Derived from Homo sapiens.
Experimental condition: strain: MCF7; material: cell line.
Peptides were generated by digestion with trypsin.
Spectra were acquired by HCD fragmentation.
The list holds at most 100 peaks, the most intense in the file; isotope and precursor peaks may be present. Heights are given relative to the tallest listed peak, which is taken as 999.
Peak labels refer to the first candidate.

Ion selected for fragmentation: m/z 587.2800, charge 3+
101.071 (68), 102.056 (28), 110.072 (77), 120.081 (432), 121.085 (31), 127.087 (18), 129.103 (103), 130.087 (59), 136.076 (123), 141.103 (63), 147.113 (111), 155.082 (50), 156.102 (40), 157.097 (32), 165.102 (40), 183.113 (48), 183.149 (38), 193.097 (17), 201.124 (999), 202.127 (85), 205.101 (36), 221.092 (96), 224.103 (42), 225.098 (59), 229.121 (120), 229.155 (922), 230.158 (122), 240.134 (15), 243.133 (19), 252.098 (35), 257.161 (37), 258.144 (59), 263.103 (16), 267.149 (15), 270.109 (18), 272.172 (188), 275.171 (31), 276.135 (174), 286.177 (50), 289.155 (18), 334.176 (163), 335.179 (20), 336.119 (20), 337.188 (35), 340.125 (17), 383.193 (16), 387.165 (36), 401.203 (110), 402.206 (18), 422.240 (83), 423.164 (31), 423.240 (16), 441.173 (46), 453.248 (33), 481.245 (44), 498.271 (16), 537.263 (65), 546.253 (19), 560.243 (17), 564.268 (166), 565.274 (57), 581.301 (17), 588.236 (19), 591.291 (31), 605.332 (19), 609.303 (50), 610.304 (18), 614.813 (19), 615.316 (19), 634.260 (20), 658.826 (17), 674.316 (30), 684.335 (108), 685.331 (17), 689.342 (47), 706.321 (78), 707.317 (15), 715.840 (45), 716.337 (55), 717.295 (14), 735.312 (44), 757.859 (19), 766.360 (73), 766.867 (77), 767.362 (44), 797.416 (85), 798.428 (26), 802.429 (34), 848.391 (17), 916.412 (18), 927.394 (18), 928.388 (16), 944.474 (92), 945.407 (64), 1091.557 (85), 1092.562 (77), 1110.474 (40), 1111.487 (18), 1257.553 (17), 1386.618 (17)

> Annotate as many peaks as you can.
a2 at 201.12 | F immonium at 120.08 | b2 at 229.12 | y1 at 147.11 | y5 at 684.34 | y1-18 at 129.10 | y7 at 944.47 | a2 13C at 202.13 | y8 at 1091.56 | y6 at 797.42 | y3 at 422.24 | H immonium at 110.07 | y12(2+) 13C at 766.87 | y8 13C at 1092.56 | y12(2+) at 766.36 | Q immonium at 101.07 | y4 at 537.26 | b8-18 at 945.41 | y2-17 at 258.14 | y1-17 at 130.09 | y11(2+) 13C at 716.34 | internal TN[+0.9840]SH at 441.17 | y11(2+) at 715.84 | y12(2+) 13C2 at 767.36 | y2-18 at 257.16 | y2 at 275.17 | F immonium 13C at 121.09 | y12-17(2+) at 757.86 | y9(2+) 13C at 615.32 | y9(2+) at 614.81 | internal N[+0.9840]SH at 340.13 | y3 13C at 423.24

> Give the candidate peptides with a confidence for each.
DLTN[+0.9840]SHFFLFDFQK
How sure: 0.90